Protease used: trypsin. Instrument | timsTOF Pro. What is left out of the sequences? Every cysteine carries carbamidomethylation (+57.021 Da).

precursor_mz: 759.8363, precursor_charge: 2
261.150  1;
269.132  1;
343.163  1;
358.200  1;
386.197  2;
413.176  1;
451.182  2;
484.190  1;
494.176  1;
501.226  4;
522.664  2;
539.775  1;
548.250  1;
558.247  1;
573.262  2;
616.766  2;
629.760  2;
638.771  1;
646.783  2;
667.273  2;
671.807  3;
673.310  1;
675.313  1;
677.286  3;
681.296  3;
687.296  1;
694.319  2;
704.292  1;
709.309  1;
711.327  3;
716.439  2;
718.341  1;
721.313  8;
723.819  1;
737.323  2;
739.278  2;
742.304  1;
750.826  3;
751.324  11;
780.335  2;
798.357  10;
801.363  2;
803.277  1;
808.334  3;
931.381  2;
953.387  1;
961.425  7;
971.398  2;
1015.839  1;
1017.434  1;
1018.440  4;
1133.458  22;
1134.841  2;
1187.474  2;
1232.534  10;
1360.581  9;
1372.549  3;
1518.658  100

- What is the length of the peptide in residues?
  A total of 14 residues.

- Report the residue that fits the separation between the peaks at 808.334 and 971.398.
  A difference of 163.064 is observed; it matches tyrosine (Y), residue mass 163.063.

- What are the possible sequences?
  1) TGQVDGYSYTDANK (99%)

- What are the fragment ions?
  1518.658 = prec, 1133.458 = y10, 751.324 = prec-NH3 2+, 798.357 = y7, 1232.534 = y11, 1360.581 = y12, 721.313 = b7, 961.425 = y8, 1018.440 = y9, 501.226 = b5, 711.327 = y6, 750.826 = prec-H2O 2+, 808.334 = b8, 671.807 = y12-H2O 2+, 1372.549 = b13, 780.335 = y7-H2O, 616.766 = y11 2+, 386.197 = b4, 1187.474 = b11, 971.398 = b9, 451.182 = int. YTDA, 261.150 = y2, 484.190 = b5-NH3, 709.309 = y13 2+, 558.247 = b6, 704.292 = b7-NH3, 953.387 = b9-H2O